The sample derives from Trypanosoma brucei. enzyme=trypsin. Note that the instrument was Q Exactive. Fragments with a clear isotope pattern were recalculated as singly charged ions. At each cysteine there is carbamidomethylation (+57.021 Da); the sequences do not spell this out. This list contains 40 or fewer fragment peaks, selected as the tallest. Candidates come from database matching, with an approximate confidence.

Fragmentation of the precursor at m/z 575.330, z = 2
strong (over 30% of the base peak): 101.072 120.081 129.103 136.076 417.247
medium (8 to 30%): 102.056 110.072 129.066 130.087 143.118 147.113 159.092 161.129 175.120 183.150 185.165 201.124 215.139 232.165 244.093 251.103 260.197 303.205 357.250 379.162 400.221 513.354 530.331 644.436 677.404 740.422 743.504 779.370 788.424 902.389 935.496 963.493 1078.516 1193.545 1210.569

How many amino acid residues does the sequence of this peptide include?
It contains 11 residues.

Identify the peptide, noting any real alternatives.
* GADYVVLTALK, probability 0.99

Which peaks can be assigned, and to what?
101.072 = a2, 129.066 = b2, 129.103 = y1-H2O, 130.087 = y1-NH3, 136.076 = Y immonium, 147.113 = y1, 244.093 = b3, 260.197 = y2, 644.436 = y6, 743.504 = y7

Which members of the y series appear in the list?
y1, y2, y6 and y7.

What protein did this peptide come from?
Proteasome subunit alpha type (Tb10.70.0850, Q38B02), residues 40 to 50.

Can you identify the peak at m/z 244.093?
The peak at m/z 244.093 is the ion b3, which here means the first 3 residues (GAD), charge 1+.